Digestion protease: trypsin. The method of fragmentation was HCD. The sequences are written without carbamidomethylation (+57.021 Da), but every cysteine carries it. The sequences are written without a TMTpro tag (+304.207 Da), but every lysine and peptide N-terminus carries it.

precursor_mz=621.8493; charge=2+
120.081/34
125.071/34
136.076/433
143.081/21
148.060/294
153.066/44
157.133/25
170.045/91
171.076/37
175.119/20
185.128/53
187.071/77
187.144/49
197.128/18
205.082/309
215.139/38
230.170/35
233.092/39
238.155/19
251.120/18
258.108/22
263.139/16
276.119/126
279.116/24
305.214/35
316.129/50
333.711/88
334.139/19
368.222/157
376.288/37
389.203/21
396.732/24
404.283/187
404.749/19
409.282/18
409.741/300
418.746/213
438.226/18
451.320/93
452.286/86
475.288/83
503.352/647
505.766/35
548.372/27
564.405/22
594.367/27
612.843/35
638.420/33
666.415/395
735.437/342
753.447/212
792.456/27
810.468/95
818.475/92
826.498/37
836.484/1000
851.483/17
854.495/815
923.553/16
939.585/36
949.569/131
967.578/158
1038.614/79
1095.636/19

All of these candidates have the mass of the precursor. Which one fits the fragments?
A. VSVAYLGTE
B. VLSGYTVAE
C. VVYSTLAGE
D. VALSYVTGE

C

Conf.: 99%
Ions assigned:
m/z 836.484: b5-H2O
m/z 854.495: b5
m/z 503.352: b2
m/z 136.076: imm. Y
m/z 666.415: b3
m/z 735.437: b4-H2O
m/z 205.082: y2
m/z 148.060: y1
m/z 753.447: b4
m/z 404.283: b1
m/z 967.578: b6
m/z 949.569: b6-H2O
m/z 276.119: y3
m/z 1038.614: b7
m/z 187.071: y2-H2O
m/z 185.128: internal LA
m/z 187.144: internal TL-CO
m/z 215.139: internal TL
m/z 826.498: a5
m/z 376.288: a1
m/z 939.585: a6
m/z 612.843: parent-H2O++
m/z 305.214: whole tag
m/z 638.420: a3
m/z 157.133: internal LA-CO
m/z 258.108: y3-H2O
m/z 389.203: y4
m/z 1095.636: b8
m/z 197.128: internal TL-H2O
m/z 263.139: internal VY